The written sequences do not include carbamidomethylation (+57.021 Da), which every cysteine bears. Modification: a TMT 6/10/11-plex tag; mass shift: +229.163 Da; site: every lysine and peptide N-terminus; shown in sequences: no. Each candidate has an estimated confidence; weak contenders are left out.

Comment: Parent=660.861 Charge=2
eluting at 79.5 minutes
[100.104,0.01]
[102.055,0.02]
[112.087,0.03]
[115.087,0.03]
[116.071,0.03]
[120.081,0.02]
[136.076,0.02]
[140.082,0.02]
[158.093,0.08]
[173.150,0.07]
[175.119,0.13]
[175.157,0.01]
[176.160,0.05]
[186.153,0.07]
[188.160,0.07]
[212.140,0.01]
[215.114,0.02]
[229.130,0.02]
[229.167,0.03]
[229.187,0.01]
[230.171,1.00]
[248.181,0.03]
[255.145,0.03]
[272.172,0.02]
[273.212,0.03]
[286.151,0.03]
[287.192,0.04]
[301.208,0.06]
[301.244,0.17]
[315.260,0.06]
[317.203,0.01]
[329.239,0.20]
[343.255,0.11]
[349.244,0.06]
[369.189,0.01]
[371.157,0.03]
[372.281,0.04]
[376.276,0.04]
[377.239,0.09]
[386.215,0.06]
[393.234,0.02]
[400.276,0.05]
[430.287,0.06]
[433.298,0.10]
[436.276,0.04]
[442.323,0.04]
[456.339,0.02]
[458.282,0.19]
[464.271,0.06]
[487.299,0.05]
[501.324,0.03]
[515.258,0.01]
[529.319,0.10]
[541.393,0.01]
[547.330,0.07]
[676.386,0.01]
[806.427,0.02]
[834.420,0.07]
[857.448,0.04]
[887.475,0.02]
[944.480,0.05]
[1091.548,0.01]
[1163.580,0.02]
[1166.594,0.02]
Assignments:
175.119 → y1
487.299 → y5
857.448 → y9
944.480 → y10
377.239 → b1
464.271 → b2
834.420 → b6
158.093 → y1-NH3
229.130 → y2-NH3
286.151 → y3-NH3
349.244 → a1
436.276 → a2
806.427 → a6
102.055 → imm(E)
112.087 → imm(R-NH3)
120.081 → imm(F)
230.171 → tag ion
Peptide matches: {"FSPSGEIAGAR": "70%"}

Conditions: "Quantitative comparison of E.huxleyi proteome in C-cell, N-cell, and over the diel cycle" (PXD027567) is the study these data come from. The material is from Emiliania huxleyi. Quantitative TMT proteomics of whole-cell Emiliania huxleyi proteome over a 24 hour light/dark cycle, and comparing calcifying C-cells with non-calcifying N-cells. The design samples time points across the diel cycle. The protease here was trypsin. The instrument was Q Exactive HF, and the fragmentation method was HCD.